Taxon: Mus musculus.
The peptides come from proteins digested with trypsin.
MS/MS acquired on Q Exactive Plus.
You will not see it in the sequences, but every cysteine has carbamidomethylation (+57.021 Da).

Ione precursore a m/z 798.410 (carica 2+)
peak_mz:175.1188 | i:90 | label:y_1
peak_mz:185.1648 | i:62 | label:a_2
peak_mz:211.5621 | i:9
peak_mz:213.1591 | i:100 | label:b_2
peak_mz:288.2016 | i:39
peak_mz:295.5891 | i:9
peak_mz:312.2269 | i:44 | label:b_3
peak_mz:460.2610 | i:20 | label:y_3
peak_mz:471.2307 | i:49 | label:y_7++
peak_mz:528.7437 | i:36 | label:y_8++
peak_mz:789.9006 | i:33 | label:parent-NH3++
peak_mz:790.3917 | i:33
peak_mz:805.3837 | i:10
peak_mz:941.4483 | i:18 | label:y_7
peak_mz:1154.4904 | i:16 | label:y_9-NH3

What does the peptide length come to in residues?
The peptide is 13 residues long.

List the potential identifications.
VLVLDDTNHERER, confident

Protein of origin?
2',3'-cyclic-nucleotide 3'-phosphodiesterase (Cnp, P16330), residues 117 to 129.

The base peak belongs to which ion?
The ion at m/z 213.1591 is b_2, corresponding to the first 2 residues (VL), charge 1+.